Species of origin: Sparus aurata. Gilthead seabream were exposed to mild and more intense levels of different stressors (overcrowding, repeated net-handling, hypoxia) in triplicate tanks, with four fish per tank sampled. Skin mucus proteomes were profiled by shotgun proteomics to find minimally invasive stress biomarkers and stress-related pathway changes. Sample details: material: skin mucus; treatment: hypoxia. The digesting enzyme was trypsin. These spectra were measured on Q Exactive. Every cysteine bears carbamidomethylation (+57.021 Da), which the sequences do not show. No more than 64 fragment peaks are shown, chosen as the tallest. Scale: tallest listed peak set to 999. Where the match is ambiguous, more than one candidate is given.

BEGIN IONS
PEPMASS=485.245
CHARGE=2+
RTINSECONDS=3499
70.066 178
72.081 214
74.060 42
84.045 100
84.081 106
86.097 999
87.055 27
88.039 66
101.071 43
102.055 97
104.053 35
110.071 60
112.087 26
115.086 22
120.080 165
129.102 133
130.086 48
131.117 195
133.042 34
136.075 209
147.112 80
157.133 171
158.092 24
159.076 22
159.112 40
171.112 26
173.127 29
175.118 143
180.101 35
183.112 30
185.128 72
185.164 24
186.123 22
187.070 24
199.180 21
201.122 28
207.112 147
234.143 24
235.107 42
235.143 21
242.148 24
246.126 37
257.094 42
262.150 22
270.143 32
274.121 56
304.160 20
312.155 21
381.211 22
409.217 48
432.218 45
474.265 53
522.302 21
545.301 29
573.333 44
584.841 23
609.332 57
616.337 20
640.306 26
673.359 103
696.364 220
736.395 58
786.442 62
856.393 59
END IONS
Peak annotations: imm. L/I = 86.097, imm. R-NH3 = 112.087, imm. F = 120.080, imm. C(cam) = 133.042, y1-NH3+ = 158.092, y1+ = 175.118, a2+ = 246.126, y2+ = 262.150, b2+ = 274.121, y3+ = 409.217, y4+ = 522.302, y5+ = 609.332, y6+ = 696.364, y7+ = 856.393
Potential peptides: {"LCSSLFSR": 0.99}
Mods: only the fixed ones
Molecular formula: C41H68N12O13S
Monoisotopic mass: 968.4750 Da
Measured neutral mass: 968.475 Da
Order taken from the database: none